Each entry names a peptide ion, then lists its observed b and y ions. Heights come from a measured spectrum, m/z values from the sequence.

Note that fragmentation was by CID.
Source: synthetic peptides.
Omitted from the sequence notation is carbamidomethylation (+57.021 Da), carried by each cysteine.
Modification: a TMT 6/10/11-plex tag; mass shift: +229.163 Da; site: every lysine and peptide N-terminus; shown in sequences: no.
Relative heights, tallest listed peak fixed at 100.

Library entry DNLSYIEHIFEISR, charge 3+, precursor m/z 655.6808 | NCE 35
262.151 3 y2
345.197 2 b1
375.235 30 y3
451.248 34 y7²⁺
459.240 5 b2
504.278 15 y4
515.769 7 y8²⁺
572.324 17 b3
601.306 100 b8²⁺
651.346 36 y5
659.356 5 b4
697.359 2 y11²⁺
731.382 14 b10²⁺
764.430 63 y6
795.904 31 b11²⁺
810.923 4 y13²⁺
822.419 45 b5
852.446 8 b12²⁺
895.962 6 b13²⁺
901.489 32 y7
935.504 23 b6
1030.532 20 y8
1064.546 59 b7
1143.616 4 y9
1201.605 2 b8
1306.679 1 y10

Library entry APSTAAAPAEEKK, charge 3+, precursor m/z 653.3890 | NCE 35
301.207 14 b1
367.270 9 y2²⁺
376.276 13 y1
398.260 1 b2
431.792 11 y3²⁺
485.292 3 b3
496.313 5 y4²⁺
531.832 2 y5²⁺
580.358 50 y6²⁺
586.340 7 b4
615.877 16 y7²⁺
657.377 3 b5
686.914 8 y9²⁺
728.414 11 b6
733.534 5 y2
737.438 3 y10²⁺
780.953 4 y11²⁺
791.946 8 b12²⁺
799.451 17 b7
829.480 100 y12²⁺
862.576 4 y3
967.541 2 b9
991.619 1 y4
1062.656 2 y5
1096.584 2 b10
1159.709 17 y6
1225.626 2 b11
1230.746 4 y7
1301.783 1 y8

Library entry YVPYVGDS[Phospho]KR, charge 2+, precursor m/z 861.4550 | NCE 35
393.234 35 b1
485.750 3 y6²⁺
492.302 71 b2
532.377 25 y2
567.281 11 y7²⁺
589.355 2 b3
615.808 6 y8²⁺
665.342 3 y9²⁺
699.375 61 y3
752.418 16 b4
774.399 10 b9²⁺
814.402 38 y4
851.486 13 b5
871.424 8 y5
908.508 2 b6
970.492 6 y6
1023.535 100 b7
1133.555 23 y7
1230.608 48 y8
1329.677 5 y9
1547.791 2 b9

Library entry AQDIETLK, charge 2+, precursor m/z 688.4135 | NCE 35
301.207 11 b1
376.276 25 y1
429.266 10 b2
489.360 11 y2
544.293 100 b3
590.407 29 y3
657.377 16 b4
719.450 21 y4
786.419 26 b5
832.534 79 y5
887.467 10 b6
947.561 15 y6
1000.551 11 b7
1075.620 11 y7

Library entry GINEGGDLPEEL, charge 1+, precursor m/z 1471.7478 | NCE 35
514.319 4 b3
643.361 10 b4
700.383 4 b5
757.404 4 b6
872.431 100 b7
985.515 50 b8
1082.568 2 b9
1211.611 13 b10
1340.653 25 b11

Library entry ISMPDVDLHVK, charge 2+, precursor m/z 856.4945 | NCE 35
343.254 19 b1
376.276 35 y1
430.286 23 b2
470.295 1 y6²⁺
475.344 29 y2
561.327 40 b3
576.335 7 y8²⁺
612.403 21 y3
619.326 5 b9²⁺
641.855 4 y9²⁺
668.860 5 b10²⁺
685.371 6 y10²⁺
725.487 100 y4
773.406 43 b5
840.514 10 y5
872.475 5 b6
939.582 34 y6
987.502 84 b7
1054.609 2 y7
1100.586 17 b8
1151.662 74 y8
1237.645 28 b9
1282.703 10 y9
1336.713 21 b10
1369.735 38 y10

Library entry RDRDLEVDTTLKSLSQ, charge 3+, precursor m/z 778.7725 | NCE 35
251.153 3 b2²⁺
329.203 13 b3²⁺
386.271 22 b1
434.225 3 y4
443.259 5 b5²⁺
501.298 22 b2
503.311 3 y7²⁺
507.780 18 b6²⁺
557.314 20 b7²⁺
611.348 3 y9²⁺
614.828 100 b8²⁺
657.399 17 b3
665.352 7 b9²⁺
715.875 22 b10²⁺
725.404 10 y11²⁺
772.426 2 b4
791.482 8 y5
839.459 3 y13²⁺
885.510 2 b5
904.567 8 y6
917.510 43 y14²⁺
951.046 3 b12²⁺
975.023 10 y15²⁺
994.562 5 b13²⁺
1005.614 5 y7
1014.553 8 b6
1051.104 3 b14²⁺
1094.620 7 b15²⁺
1106.662 78 y8
1221.689 5 y9
1228.648 2 b8
1320.757 5 y10
1562.884 15 y12